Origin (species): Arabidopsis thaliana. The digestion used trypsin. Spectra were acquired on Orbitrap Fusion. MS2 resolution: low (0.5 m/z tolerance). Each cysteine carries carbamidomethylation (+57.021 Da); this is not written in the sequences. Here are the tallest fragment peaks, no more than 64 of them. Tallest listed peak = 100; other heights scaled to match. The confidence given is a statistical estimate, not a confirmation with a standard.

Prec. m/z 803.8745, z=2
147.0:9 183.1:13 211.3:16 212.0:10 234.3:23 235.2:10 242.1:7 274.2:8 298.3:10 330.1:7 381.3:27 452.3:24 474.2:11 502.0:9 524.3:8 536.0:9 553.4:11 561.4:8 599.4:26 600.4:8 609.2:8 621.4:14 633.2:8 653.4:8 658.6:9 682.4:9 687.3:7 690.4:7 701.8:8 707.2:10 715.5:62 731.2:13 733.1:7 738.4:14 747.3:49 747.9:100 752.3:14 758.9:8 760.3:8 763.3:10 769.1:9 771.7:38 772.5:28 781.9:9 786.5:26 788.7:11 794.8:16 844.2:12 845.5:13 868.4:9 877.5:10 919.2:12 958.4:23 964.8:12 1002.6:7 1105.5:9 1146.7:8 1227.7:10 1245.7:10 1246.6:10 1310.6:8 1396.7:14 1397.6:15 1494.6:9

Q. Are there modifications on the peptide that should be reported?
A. Yes, specifically oxidation on M5.

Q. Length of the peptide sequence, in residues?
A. 14 residues.

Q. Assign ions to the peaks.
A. y2 +SK 234.3, y3 +F 381.3, y4 +A 452.3, y5 +F 599.4, y8 +NNM 958.4, y9 +F 1105.5, y9++ 553.4, y12 +SGM(+15.99) 1396.7, y13++ +P 747.3, b2 +IP 211.3, b3 +S 298.3, b7 763.3, b8 +N 877.5, y13-H2O++ 738.4, a2 183.1, a5 474.2, a6 621.4, p-H2O++ 794.8, y5 iso1 600.4, y12 iso1 1397.6

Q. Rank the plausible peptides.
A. IPSGM(+15.99)FNNMFAFSK (confidence 99%)